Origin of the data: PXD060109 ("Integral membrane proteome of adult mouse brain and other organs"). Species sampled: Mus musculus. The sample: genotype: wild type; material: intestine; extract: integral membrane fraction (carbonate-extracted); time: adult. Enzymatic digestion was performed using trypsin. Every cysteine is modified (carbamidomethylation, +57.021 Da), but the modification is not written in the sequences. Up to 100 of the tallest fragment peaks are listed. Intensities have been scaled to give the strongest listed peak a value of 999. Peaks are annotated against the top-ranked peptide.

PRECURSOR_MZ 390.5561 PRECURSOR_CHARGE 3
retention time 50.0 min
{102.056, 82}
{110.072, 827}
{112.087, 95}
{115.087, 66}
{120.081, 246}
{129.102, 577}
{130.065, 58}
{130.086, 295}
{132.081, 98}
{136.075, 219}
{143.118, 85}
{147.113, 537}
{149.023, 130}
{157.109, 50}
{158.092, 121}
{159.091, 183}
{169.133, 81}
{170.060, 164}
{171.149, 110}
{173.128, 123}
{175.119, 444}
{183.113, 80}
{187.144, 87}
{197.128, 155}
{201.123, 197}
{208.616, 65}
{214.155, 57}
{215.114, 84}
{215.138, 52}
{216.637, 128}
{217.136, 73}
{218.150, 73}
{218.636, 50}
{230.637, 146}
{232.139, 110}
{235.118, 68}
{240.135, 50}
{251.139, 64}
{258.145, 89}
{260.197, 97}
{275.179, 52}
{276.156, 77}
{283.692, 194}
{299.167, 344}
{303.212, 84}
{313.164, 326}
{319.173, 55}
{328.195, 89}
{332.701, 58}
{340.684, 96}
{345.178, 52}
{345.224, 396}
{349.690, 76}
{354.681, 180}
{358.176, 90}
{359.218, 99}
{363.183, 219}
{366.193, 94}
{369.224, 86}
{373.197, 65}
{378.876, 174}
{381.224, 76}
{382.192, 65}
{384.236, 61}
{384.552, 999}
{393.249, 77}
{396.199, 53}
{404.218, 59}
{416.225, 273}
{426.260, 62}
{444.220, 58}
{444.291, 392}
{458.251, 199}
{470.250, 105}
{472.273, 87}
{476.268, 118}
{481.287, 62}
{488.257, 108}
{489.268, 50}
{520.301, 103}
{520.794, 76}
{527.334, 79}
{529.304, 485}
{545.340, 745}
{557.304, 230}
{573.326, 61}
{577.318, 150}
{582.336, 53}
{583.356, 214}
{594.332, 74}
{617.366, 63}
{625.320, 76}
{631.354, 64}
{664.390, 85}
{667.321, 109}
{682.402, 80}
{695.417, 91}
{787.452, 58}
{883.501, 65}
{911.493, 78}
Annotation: immonium H 110.072; immonium R-NH3 112.087; immonium F 120.081; y1-H2O 157.109; y1-NH3 158.092; y1 175.119; y2-NH3 215.114; y2 232.139; b5(2+) 313.164; y3-NH3 328.195; y6-H2O(2+) 332.701; y3 345.224; b6-H2O(2+) 354.681; b3-H2O 373.197; y7-H2O(2+) 381.224; precursor-H2O(3+) 384.552; b7-H2O(2+) 404.218; y4 444.291; b4-H2O 470.250; b4 488.257; b9-H2O(2+) 489.268; y5-H2O 527.334; y5 545.340; b5 625.320; y6-H2O 664.390; y6 682.402
Ranking:
1. RFSPHTVLGR [very strong, 99%]
Modifications: none
Chemical formula: C52H84N18O13
Calculated mass: 1168.6465 Da
Protein match: NPC1-like intracellular cholesterol transporter 1 (Npc1l1, Q6T3U4)
Apparently also in the isolation window: LNRPLTLSEK (3+), giving y1 147.113; y2 276.156; b3 384.236; y4 476.268; b4 481.287; y5 577.318; b6 695.417; y7 787.452